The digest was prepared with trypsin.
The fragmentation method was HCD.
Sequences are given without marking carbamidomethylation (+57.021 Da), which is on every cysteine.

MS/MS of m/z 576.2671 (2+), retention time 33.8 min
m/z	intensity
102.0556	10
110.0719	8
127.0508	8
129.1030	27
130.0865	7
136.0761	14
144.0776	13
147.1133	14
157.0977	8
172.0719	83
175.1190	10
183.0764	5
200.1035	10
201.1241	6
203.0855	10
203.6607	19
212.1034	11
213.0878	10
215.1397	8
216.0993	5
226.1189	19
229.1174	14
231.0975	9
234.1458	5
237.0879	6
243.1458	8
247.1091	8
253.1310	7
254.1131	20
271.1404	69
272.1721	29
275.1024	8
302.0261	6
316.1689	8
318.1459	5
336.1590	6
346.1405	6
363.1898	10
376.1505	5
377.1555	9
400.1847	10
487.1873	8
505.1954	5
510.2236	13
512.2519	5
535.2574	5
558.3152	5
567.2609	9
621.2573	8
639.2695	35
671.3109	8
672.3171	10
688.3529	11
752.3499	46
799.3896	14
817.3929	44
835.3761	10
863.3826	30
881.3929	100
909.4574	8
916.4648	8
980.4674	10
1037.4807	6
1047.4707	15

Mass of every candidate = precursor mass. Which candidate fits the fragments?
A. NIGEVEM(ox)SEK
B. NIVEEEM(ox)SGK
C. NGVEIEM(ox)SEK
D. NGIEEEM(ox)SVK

C, i.e. NGVEIEM(ox)SEK.

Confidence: 99%
Ions assigned: 881.3929 y7, 172.0719 b2, 271.1404 b3, 752.3499 y6, 817.3929 y7-CH4SO, 639.2695 y5, 863.3826 y7-H2O, 129.1030 y1-H2O, 254.1131 b3-NH3, 147.1133 y1, 229.1174 int(VE), 144.0776 a2, 510.2236 y4, 688.3529 y6-CH4SO, 363.1898 y3, 980.4674 y8, 400.1847 b4, 102.0556 imm E, 567.2609 p-H2O++, 916.4648 y8-CH4SO, 243.1458 a3, 621.2573 y5-H2O, 157.0977 int(GV), 130.0865 y1-NH3, 253.1310 b3-H2O, 1037.4807 y9, 201.1241 int(VE-CO)